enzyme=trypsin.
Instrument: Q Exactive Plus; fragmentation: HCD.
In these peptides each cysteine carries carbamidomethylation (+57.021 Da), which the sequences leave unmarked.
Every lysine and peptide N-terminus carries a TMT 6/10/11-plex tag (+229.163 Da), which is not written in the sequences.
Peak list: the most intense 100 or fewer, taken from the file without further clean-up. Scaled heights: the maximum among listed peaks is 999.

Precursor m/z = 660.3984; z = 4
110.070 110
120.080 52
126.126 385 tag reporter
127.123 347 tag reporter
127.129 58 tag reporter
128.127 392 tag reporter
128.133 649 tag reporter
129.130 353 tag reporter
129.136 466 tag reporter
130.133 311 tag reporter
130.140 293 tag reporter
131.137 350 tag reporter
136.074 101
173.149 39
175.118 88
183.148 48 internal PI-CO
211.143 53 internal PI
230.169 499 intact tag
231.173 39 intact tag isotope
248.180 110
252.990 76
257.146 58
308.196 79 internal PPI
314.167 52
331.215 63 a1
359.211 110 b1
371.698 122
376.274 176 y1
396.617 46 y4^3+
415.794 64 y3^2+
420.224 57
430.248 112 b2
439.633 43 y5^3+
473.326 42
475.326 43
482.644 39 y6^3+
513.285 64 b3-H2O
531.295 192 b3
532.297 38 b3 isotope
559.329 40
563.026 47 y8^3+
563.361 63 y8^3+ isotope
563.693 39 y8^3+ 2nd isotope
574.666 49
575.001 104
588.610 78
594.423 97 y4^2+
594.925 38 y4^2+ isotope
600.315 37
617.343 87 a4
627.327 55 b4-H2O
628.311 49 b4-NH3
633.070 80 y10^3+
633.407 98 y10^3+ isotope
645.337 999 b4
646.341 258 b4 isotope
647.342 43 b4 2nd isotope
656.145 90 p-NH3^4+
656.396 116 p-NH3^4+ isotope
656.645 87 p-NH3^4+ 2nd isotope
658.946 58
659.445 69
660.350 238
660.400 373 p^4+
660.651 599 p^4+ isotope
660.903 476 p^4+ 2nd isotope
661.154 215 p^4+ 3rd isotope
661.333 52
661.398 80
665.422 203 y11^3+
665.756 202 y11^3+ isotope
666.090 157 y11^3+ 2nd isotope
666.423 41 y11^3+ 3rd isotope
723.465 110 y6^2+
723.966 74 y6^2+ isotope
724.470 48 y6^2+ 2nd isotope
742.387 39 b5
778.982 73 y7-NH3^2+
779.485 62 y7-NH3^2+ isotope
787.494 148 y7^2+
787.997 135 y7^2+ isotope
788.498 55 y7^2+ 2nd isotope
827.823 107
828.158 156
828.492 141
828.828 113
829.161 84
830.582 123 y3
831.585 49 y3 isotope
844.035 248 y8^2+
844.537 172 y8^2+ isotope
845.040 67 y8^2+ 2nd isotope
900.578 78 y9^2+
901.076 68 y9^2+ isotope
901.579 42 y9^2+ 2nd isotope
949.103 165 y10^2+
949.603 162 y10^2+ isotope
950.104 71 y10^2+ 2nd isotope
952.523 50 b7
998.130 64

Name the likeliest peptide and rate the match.
EATNPPIIQEEKPKK, firm, 99%